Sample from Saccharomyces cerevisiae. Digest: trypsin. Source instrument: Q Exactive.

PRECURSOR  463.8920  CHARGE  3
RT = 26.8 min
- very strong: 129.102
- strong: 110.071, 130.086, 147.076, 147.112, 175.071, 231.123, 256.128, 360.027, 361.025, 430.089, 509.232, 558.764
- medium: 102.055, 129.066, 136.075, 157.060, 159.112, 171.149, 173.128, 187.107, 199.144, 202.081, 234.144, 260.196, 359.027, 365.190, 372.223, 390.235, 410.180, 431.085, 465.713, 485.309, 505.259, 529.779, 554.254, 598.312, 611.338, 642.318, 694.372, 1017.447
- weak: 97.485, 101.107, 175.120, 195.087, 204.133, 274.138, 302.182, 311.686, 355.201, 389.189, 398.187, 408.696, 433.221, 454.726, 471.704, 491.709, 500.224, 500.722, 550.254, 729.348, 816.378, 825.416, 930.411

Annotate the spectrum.
  147.11 y1 +K
  234.14 y2 +S
  390.24 y4 +GV
  505.26 y5 +N[+0.9840]
  642.32 y6 +H
  729.35 y7 +S
  816.38 y8 +S
  408.70 y8^2
  930.41 y9 +N
  465.71 y9^2
  1017.45 y10 +S
  509.23 y10^2
  558.76 y11^2 +V
  175.07 b2 +SS
  274.14 b3 +V
  500.72 b10^2
  129.10 y1-H2O
  130.09 y1-NH3
  372.22 y4-H2O
  187.11 y4-NH3^2
  500.22 y10-H2O^2
  550.25 y11-NH3^2
  157.06 b2-H2O
  256.13 b3-H2O
  355.20 b4-H2O
  491.71 b10-H2O^2
  147.08 a2
  171.15 VV-CO internal
  199.14 VV internal
  202.08 SN internal
  101.11 immonium K
  110.07 immonium H

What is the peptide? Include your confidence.
SSVVSNSSHN[+0.9840]GVSK
Conf.: near certain

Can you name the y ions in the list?
y1, y2, y4, y5, y6, y7, y8, y9, y10 and y11.